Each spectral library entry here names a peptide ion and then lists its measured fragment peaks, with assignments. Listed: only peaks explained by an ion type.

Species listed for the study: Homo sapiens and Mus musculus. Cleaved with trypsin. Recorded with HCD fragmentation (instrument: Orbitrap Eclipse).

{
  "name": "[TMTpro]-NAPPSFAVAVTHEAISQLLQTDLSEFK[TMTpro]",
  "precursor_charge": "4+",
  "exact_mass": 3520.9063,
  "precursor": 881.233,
  "msms": [[120.081, 249, "imm(F)"], [173.128, 102, "int(VT-CO)"], [201.123, 175, "int(VT)"], [216.098, 99, "int(SQ)"], [229.118, 93, "int(DL)"], [242.150, 208, "int(QL)"], [305.214, 162, "whole tag"], [327.130, 110, "int(QTD-H2O)"], [345.141, 95, "int(QTD)"], [368.157, 117, "int(THE)"], [419.257, 175, "b1"], [451.320, 790, "y1"], [490.294, 597, "b2"], [598.388, 804, "y2"], [727.431, 378, "y3"], [748.913, 91, "b12++"], [753.420, 105, "b5-H2O"], [771.431, 102, "b5"], [813.434, 701, "b13++"], [814.460, 509, "y4"], [848.951, 840, "b14++"], [849.453, 1000, "b14++ isotope"], [905.493, 436, "b15++"], [918.495, 94, "b6"], [927.546, 150, "y5"], [940.005, 212, "b16-H2O++"], [940.505, 268, "b16-NH3++"], [949.015, 143, "b16++"], [949.512, 206, "b16++ isotope"], [989.536, 226, "b7"], [1004.035, 300, "b17-H2O++"], [1004.536, 455, "b17-H2O++ isotope"], [1013.038, 219, "b17++"], [1013.541, 321, "b17++ isotope"], [1069.581, 100, "b18++"], [1088.606, 143, "b8"], [1159.642, 109, "b9"], [1160.648, 125, "b9 isotope"], [1258.707, 153, "b10"]]
}
Confidence in the match: very strong, 99%